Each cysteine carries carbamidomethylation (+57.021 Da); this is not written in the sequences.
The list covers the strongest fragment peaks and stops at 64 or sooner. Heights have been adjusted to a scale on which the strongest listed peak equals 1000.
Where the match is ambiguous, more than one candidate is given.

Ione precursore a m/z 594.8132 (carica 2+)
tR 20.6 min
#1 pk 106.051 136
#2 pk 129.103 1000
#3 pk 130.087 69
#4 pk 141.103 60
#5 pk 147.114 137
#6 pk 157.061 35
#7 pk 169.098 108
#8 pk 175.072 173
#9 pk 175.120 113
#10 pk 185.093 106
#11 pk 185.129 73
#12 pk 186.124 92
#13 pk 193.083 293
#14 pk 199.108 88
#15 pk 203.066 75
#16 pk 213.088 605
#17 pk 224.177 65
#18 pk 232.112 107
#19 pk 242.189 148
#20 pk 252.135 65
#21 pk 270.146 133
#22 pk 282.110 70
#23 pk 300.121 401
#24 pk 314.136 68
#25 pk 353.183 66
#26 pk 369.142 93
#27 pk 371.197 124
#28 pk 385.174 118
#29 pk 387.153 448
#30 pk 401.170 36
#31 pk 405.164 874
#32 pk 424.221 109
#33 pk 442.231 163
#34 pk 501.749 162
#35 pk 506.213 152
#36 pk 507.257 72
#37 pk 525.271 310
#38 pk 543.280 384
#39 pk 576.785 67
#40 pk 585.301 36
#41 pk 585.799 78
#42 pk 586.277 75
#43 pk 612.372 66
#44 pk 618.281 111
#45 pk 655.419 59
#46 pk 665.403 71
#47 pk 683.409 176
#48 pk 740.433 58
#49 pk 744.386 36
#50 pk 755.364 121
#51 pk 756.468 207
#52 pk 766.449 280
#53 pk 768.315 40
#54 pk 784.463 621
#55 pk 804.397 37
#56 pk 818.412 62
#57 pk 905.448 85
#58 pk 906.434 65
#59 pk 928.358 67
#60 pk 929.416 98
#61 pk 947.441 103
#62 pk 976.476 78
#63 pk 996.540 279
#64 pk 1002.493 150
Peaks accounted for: 106.051 (y1), 175.072 (y2-18), 193.083 (y2), 224.177 (b2-18), 242.189 (b2), 252.135 (int(PAT-18)), 270.146 (int(PAT)), 282.110 (int(PDS-18)), 300.121 (int(PDS)), 314.136 (int(TPD)), 371.197 (int(PATT)), 385.174 (int(ATPD)), 387.153 (y4-18), 401.170 (int(TPDS)), 405.164 (y4), 442.231 (int(PATTA)), 506.213 (y5), 543.280 (int(PATTAT)), 612.372 (b6), 655.419 (a7), 665.403 (b7-18), 683.409 (b7), 756.468 (a8), 766.449 (b8-18), 784.463 (b8), 929.416 (y10-18), 947.441 (y10), 996.540 (b10)
Match: KLPATTATPDSS [confident]
Modified residues: none | Molecular formula: C50H85N13O20 | Calculated monoisotopic mass: 1187.6034 Da | Bonds covered: 6 of 11 | Observed mass: 1187.612 Da | Termini: one end was not made by the enzyme

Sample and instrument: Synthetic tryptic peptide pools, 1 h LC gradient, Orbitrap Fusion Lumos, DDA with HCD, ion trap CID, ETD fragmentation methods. Experimental condition: run type: standard; material: synthetic tryptic peptide pool. Fragmented by HCD. Origin: chemical peptide synthesis.